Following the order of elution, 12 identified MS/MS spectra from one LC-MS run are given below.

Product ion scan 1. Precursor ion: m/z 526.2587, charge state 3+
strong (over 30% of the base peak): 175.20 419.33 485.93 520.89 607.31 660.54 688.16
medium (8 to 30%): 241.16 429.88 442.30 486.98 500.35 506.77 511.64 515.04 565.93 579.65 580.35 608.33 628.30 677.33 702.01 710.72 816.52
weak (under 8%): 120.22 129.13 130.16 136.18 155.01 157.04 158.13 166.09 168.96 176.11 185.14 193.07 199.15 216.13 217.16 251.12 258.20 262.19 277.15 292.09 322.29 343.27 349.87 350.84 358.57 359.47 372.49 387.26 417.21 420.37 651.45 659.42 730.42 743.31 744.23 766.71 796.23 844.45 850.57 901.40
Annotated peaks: 175.20 = y1, 322.29 = y2, 419.33 = y3, 677.33 = y5, 417.21 = y6 2+, 485.93 = y7 2+, 660.54 = y10 2+, 258.20 = b2, 607.31 = b5, 579.65 = b9 2+, 628.30 = b10 2+, 702.01 = b11 2+, 659.42 = y5-H2O, 816.52 = y6-NH3, 241.16 = b2-NH3, 120.22 = Imm-F, 136.18 = Imm-Y, 420.37 = y3 13C, 608.33 = b5 13C
ID: TRGYEHREEPFR
Estimated confidence: high, 99%
Not ruled out: none close
Bond coverage: 7 of 11; Taxon: Mycolicibacterium smegmatis

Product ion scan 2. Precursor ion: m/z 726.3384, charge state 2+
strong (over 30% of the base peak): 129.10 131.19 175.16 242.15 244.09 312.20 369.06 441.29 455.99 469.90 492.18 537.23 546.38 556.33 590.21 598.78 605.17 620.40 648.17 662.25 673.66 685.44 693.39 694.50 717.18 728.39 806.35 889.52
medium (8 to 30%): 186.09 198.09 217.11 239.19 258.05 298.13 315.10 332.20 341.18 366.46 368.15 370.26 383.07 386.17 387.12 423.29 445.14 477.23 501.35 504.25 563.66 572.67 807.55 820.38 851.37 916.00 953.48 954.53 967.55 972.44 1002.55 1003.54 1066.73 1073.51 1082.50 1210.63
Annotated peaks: 175.16 = y1, 312.20 = y2, 441.29 = y3, 556.33 = y4, 693.39 = y5, 806.35 = y6, 953.48 = y7, 477.23 = y7 2+, 605.17 = y10 2+, 662.25 = y11 2+, 244.09 = b2, 315.10 = b3, 386.17 = b4, 423.29 = y3-H2O, 298.13 = b3-NH3, 368.15 = b4-H2O, 717.18 = precursor-H2O 2+, 807.55 = y6 13C, 954.53 = y7 13C
ID: QDAAIM(ox)LHDEHR
Estimated confidence: high, 99%
Not ruled out: none close
Bond coverage: 11 of 11

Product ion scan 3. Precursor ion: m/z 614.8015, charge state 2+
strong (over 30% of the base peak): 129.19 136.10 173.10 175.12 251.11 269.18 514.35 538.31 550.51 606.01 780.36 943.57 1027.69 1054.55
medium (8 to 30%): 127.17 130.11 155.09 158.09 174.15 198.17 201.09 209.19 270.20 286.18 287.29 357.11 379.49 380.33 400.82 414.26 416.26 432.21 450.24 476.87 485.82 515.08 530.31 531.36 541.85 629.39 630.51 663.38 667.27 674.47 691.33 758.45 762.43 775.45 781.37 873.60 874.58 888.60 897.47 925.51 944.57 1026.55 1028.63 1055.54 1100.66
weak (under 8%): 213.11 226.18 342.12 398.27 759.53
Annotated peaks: 175.12 = y1, 538.31 = y4, 667.27 = y5, 780.36 = y6, 943.57 = y7, 550.51 = y8 2+, 286.18 = b2, 691.33 = b5, 762.43 = b6, 925.51 = b7, 1054.55 = b8, 158.09 = y1-NH3, 450.24 = y3-NH3, 269.18 = b2-NH3, 432.21 = b3-NH3, 663.38 = a5, 897.47 = a7, 1026.55 = a8, 606.01 = precursor-H2O 2+, 136.10 = Imm-Y, 781.37 = y6 13C, 944.57 = y7 13C, 1055.54 = b8 13C
ID: ERYIEAYER
Estimated confidence: high, 99%
Not ruled out: none close
Bond coverage: 8 of 8; Taxon: Mycolicibacterium smegmatis

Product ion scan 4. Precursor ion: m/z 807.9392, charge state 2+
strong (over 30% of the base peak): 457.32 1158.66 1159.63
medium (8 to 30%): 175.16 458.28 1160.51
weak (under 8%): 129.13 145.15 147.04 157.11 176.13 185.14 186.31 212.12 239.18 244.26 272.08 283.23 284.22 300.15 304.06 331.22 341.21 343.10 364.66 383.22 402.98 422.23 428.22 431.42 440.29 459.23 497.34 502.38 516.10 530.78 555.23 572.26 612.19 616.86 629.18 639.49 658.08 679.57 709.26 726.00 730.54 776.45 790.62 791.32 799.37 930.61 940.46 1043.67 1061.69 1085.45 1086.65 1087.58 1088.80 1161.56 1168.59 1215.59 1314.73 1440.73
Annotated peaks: 175.16 = y1, 457.32 = y4, 616.86 = y12 2+, 185.14 = b2, 284.22 = b3, 383.22 = b4, 1043.67 = b11, 1158.66 = b12, 440.29 = y4-NH3, 1215.59 = y12-NH3, 458.28 = y4 13C, 1159.63 = b12 13C
ID: IAVVFGAGGDRDPGKR
Estimated confidence: high, 99%
Not ruled out: none close
Bond coverage: 6 of 15; Taxon: Mycolicibacterium smegmatis

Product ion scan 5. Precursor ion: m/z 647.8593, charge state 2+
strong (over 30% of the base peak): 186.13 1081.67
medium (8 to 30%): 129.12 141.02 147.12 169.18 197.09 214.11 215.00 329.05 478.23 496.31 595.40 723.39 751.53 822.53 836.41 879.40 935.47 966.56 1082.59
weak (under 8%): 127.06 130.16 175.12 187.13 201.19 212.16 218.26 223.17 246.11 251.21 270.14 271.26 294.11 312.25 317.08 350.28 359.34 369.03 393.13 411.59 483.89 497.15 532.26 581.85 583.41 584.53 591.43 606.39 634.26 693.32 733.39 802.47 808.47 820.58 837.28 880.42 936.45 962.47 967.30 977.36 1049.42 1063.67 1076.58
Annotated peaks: 147.12 = y1, 246.11 = y2, 359.34 = y3, 496.31 = y4, 595.40 = y5, 751.53 = y7, 822.53 = y8, 879.40 = y9, 966.56 = y10, 483.89 = y10 2+, 1081.67 = y11, 214.11 = b2, 329.05 = b3, 936.45 = b10, 1049.42 = b11, 129.12 = y1-H2O, 478.23 = y4-H2O, 1063.67 = y11-H2O, 197.09 = b2-NH3, 312.25 = b3-NH3, 186.13 = a2, 497.15 = y4 13C, 880.42 = y9 13C, 1082.59 = y11 13C
ID: NVDSGAGVVHIVK
Estimated confidence: high, 99%
Not ruled out: none close
Bond coverage: 10 of 12; Taxon: Mycolicibacterium smegmatis

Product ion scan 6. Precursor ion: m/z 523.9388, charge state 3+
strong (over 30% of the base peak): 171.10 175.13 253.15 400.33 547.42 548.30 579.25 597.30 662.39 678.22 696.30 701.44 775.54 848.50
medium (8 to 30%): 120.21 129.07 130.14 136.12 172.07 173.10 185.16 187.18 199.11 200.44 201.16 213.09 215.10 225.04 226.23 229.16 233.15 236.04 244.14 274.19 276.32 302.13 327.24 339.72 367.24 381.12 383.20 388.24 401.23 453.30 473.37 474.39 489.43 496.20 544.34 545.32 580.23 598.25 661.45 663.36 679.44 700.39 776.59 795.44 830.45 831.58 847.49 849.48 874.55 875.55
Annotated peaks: 175.13 = y1, 400.33 = y3, 547.42 = y4, 274.19 = y4 2+, 662.39 = y5, 775.54 = y6, 388.24 = y6 2+, 874.55 = y7, 253.15 = b2, 367.24 = b3, 496.20 = b4, 597.30 = b5, 696.30 = b6, 795.44 = b7, 579.25 = b5-H2O, 339.72 = b6-H2O 2+, 120.21 = Imm-F, 401.23 = y3 13C, 548.30 = y4 13C, 598.25 = b5 13C, 663.36 = y5 13C, 776.59 = y6 13C, 875.55 = y7 13C
ID: DHNETVVLDFPKR
Estimated confidence: high, 99%
Not ruled out: none close
Bond coverage: 10 of 12; Taxon: Mycolicibacterium smegmatis

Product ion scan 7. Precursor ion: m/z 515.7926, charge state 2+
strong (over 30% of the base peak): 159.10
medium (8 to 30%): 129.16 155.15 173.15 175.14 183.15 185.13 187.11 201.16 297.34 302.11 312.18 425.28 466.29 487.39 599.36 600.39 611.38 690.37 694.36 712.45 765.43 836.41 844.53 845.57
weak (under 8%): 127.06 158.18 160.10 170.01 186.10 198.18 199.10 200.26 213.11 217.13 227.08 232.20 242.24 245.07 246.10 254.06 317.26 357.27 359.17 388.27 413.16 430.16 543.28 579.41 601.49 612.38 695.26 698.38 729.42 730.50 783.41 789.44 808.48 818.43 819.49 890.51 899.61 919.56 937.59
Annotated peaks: 317.26 = y3, 388.27 = y4, 487.39 = y5, 600.39 = y6, 729.42 = y7, 844.53 = y8, 187.11 = b2, 302.11 = b3, 129.16 = y1-H2O, 712.45 = y7-NH3, 413.16 = b4-H2O, 159.10 = a2, 601.49 = y6 13C, 845.57 = y8 13C
ID: SVDEIVAAVK
Estimated confidence: high, 99%
Not ruled out: none close
Bond coverage: 6 of 9; Taxon: Mycolicibacterium smegmatis

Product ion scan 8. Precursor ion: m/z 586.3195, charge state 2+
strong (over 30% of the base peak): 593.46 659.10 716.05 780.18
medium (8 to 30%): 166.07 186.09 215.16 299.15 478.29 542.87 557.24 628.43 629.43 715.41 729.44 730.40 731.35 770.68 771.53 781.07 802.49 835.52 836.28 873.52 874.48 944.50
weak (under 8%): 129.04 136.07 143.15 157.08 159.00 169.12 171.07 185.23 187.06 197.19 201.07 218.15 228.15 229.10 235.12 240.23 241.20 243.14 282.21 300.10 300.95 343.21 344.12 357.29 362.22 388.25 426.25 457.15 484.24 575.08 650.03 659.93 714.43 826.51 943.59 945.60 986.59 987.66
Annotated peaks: 218.15 = y2, 388.25 = y4, 731.35 = y7, 802.49 = y8, 873.52 = y9, 986.59 = y10, 186.09 = b2, 299.15 = b3, 129.04 = y1-H2O, 201.07 = y2-NH3, 714.43 = y7-NH3, 169.12 = b2-NH3, 282.21 = b3-NH3, 874.48 = y9 13C, 987.66 = y10 13C
ID: NAIAADIDGLAK
Estimated confidence: fairly high, 90%
Not ruled out: none close
Bond coverage: 6 of 11; Taxon: Mycolicibacterium smegmatis

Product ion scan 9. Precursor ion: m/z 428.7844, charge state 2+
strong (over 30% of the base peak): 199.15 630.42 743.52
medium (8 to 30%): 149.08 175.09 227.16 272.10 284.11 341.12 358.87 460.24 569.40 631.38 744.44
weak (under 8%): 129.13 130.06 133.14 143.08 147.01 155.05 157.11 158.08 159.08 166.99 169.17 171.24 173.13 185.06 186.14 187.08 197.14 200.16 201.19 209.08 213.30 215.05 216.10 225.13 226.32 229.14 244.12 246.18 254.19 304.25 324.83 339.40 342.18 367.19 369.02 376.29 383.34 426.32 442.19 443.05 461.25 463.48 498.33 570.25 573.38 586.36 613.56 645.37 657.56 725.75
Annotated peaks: 175.09 = y1, 246.18 = y2, 460.24 = y4, 573.38 = y5, 630.42 = y6, 743.52 = y7, 227.16 = b2, 284.11 = b3, 498.33 = b5, 157.11 = y1-H2O, 158.08 = y1-NH3, 229.14 = y2-NH3, 341.12 = y3-H2O, 209.08 = b2-H2O, 199.15 = a2, 461.25 = y4 13C, 631.38 = y6 13C, 744.44 = y7 13C
ID: ILGITLAR
Estimated confidence: high, 99%
Not ruled out: none close
Bond coverage: 7 of 7; Taxon: Mycolicibacterium smegmatis

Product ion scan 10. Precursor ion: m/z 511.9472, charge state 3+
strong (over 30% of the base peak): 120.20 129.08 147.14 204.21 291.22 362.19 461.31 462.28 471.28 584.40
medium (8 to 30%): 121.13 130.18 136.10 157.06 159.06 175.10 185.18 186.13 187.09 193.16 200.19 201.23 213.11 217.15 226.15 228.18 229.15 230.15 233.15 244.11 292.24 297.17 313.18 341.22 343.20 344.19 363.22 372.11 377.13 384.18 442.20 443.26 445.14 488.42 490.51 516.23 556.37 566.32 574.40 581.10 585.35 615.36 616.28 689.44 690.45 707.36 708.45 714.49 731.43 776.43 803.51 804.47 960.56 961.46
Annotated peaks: 147.14 = y1, 204.21 = y2, 291.22 = y3, 362.19 = y4, 461.31 = y5, 574.40 = y6, 689.44 = y7, 803.51 = y8, 244.11 = b2, 471.28 = b5, 584.40 = b6, 731.43 = b7, 960.56 = b9, 129.08 = y1-H2O, 186.13 = y2-H2O, 226.15 = b2-H2O, 297.17 = b3-H2O, 556.37 = y6-H2O or a6, 120.20 = Imm-F, 363.22 = y4 13C, 462.28 = y5 13C, 585.35 = b6 13C, 690.45 = y7 13C, 804.47 = y8 13C, 961.46 = b9 13C
ID: DKAGVLFNDLVASGK
Estimated confidence: high, 99%
Not ruled out: none close
Bond coverage: 11 of 14; Taxon: Mycolicibacterium smegmatis

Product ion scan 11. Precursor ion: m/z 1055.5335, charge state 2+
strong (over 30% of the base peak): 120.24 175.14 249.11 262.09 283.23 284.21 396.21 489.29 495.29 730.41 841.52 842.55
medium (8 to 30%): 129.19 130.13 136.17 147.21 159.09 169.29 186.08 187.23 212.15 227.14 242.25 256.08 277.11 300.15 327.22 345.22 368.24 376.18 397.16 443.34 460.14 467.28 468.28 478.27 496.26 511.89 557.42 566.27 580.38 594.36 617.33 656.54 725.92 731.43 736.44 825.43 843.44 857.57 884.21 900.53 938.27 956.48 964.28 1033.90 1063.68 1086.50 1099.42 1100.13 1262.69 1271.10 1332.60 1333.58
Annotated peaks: 175.14 = y1, 841.52 = y9, 956.48 = y10, 1332.60 = y13, 396.21 = b5, 467.28 = b6, 580.38 = b7, 368.24 = a5, 397.16 = b5 13C, 842.55 = y9 13C
ID: IAPGGALVVC(cam)TDDPGAAALADR
Estimated confidence: fairly high, 90%
Not ruled out: none close
Bond coverage: 7 of 21; Taxon: Mycolicibacterium smegmatis

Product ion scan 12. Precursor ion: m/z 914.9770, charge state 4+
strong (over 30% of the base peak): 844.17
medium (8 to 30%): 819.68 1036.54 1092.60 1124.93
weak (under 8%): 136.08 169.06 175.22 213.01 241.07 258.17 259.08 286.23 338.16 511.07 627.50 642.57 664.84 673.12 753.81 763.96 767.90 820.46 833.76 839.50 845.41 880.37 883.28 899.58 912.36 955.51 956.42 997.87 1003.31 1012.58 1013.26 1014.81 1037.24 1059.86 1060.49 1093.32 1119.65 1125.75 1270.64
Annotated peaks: 338.16 = y2, 673.12 = y12 2+, 912.36 = y24 3+, 955.51 = y25 3+, 1036.54 = y28 3+, 1124.93 = y31 3+, 1060.49 = y9-NH3, 258.17 = a2, 1092.60 = b20 2+ or y30 3+
ID: WVPPAGGEESLYLRPFVIATEPGLGVRPSNEYR
Estimated confidence: high, 98%
Not ruled out: none close
Bond coverage: 6 of 32; Taxon: Mycolicibacterium smegmatis

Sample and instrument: The sample is from Mycolicibacterium smegmatis. Experimental condition: material: whole cells; medium: Middlebrook 7H9; time: mid-exponential phase (OD600 0.8); genotype: wild type. Cleavage enzyme: trypsin. The experiment used Orbitrap Fusion as its mass spectrometer. Fragment m/z values are accurate only to about 0.5.